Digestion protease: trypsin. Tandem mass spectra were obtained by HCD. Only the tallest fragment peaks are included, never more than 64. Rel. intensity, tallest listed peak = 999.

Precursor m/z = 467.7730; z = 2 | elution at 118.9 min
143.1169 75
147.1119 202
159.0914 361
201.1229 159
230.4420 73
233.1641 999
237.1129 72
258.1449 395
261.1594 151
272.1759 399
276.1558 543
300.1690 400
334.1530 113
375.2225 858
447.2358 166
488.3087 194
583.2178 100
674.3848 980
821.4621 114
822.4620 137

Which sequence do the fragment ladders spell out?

Precursor: m/z 467.7730; charge: 2+; neutral mass: 933.531 Da.

We read the y series from the C-terminus, starting from water plus a proton (19.018):
y1 147.1119: +128.0941 = K
y2 276.1558: +129.0439 = E
y3 375.2225: +99.0667 = V
y4 488.3087: +113.0862 = L/I
y5 674.3848: +186.0761 = W
y6 821.4621: +147.0773 = F
Subtract the last y ion from the whole peptide (MH+): 113.08 = L/I

b ladder (N-terminus first), start = proton (1.007):
b2 261.1594: +260.1521 = possibly F + L/I (order not shown)
b3 447.2358: +186.0764 = W

We match the spectrum to LFWIVEK, calculated mass 933.532 Da. The steps do not tell L from I, so the letters chosen there are not shown by the ladders.

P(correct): 0.99
Peak labels:
- y1, 147.11
- immonium W, 159.09
- a2, 233.16
- y2-H2O, 258.14
- b2, 261.16
- int(WI-CO), 272.18
- y2, 276.16
- int(WI), 300.17
- int(FW), 334.15
- y3, 375.22
- b3, 447.24
- y4, 488.31
- y5, 674.38
- y6, 821.46